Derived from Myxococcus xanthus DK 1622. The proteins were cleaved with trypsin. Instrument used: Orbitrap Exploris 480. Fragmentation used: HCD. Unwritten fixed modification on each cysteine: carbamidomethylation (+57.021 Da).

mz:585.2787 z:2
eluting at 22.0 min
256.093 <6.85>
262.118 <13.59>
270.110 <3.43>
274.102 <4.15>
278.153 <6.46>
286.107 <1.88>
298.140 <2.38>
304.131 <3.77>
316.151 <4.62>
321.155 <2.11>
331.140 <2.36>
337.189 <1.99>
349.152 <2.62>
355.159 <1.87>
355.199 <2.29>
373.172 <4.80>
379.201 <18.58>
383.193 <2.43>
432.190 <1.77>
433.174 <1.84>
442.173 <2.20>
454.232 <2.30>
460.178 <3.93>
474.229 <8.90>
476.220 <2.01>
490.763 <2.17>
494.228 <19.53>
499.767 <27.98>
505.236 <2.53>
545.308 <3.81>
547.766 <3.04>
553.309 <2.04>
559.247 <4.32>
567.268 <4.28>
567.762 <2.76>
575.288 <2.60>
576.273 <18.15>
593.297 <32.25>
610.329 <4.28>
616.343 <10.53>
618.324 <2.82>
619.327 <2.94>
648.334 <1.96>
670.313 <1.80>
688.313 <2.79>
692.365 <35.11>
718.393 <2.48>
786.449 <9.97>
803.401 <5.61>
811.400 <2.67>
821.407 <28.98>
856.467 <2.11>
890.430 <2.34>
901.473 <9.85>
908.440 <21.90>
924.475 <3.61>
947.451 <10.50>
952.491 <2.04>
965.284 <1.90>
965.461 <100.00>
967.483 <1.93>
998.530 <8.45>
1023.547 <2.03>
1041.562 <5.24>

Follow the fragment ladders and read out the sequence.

Precursor record: m/z 585.2787 | charge 2+ | neutral mass 1168.543 Da.

y series from the C-terminal end, starting value H2O + H+ (19.018):
y2 278.153: +259.135 = a gap that fits K + M (order open)
y3 379.201: +101.048 = T
y4 494.228: +115.027 = D
y5 593.297: +99.069 = V
y6 692.365: +99.068 = V
y7 821.407: +129.042 = E
y8 908.440: +87.033 = S
y9 965.461: +57.021 = G
Gap from the last y ion to MH+: 204.09 = a gap that fits F + G (order open)

In the b series, reading runs from the N-terminus and begins at a proton (1.007):
b 262.118: +261.111 = a gap that fits F + N (order open)
b 349.152: +87.034 = S

So far the sequence reads {204.09}GSEVVDT{259.135}, with masses in place of the unread parts.

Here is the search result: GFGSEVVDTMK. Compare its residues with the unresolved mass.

GF weighs 204.090, for the gap of 204.09.
MK weighs 259.135, for the gap of 259.135.
Peptide mass: 1168.543 Da (calculated).

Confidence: very strong, 99%
Annotated peaks: 965.46 -> y9 | 692.37 -> y6 | 593.30 -> y5 | 821.41 -> y7 | 908.44 -> y8 | 494.23 -> y4 | 379.20 -> y3 | 576.27 -> precursor-H2O++ | 262.12 -> b3 | 947.45 -> y9-H2O | 474.23 -> y9-H2O++ | 256.09 -> internal GSE-H2O | 278.15 -> y2 | 803.40 -> y7-H2O | 373.17 -> internal GSEV | 316.15 -> internal SEV | 559.25 -> b6-H2O | 274.10 -> internal GSE | 460.18 -> b5-H2O | 547.77 -> y10-H2O++ | 349.15 -> b4 | 575.29 -> y5-H2O | 298.14 -> internal SEV-H2O | 331.14 -> b4-H2O | 890.43 -> y8-H2O | 321.16 -> a4 | 476.22 -> y4-H2O
Likely also present: AVPDGLAEQLR (2+, m/z 584.82): 383.19 -> b4 | 545.31 -> y4 | 616.34 -> y5 | 786.45 -> y7 | 901.47 -> y8 | 998.53 -> y9